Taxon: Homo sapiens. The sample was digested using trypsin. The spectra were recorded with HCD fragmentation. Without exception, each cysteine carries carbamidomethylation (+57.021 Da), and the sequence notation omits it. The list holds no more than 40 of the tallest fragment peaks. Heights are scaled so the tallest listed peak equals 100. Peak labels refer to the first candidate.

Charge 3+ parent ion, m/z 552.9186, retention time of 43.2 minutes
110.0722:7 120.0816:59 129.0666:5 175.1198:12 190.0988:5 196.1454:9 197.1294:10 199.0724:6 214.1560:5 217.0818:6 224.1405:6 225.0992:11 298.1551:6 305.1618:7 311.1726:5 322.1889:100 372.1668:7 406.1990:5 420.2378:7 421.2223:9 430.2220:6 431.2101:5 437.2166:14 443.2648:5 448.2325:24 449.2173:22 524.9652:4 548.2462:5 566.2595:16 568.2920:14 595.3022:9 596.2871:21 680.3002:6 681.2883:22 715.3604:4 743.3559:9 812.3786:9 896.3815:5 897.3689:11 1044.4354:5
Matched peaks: 175.12 = y1 +R, 322.19 = y2 +F, 437.22 = y3 +D, 566.26 = y4 +E, 681.29 = y5 +N[Deamidated], 897.37 = y7 +SE, 1044.44 = y8 +F, 305.16 = y2-NH3, 548.25 = y4-H2O, 224.14 = b2-H2O, 311.17 = b3-H2O, 448.23 = b4-H2O, 449.22 = b4-NH3, 595.30 = b5-H2O, 596.29 = b5-NH3, 298.16 = b5-H2O^2, 743.36 = b6-NH3, 214.16 = a2, 199.07 = internal-SE-H2O, 217.08 = internal-SE, 225.10 = internal-SH, 372.17 = internal-SHF, 110.07 = H immonium, 120.08 = F immonium
Leading candidate: QISHFFSEN[Deamidated]EDFR
Est. probability: 99%
Modifications: deamidation on N9
Molecular formula: C74H101N19O25
Theoretical neutral mass: 1655.7216 Da
Explained intensity: 79%
Protein: E3 ubiquitin-protein ligase TRIM32 (TRIM32, Q13049)
Protein positions: 564-576
Neutral mass: 1655.734 Da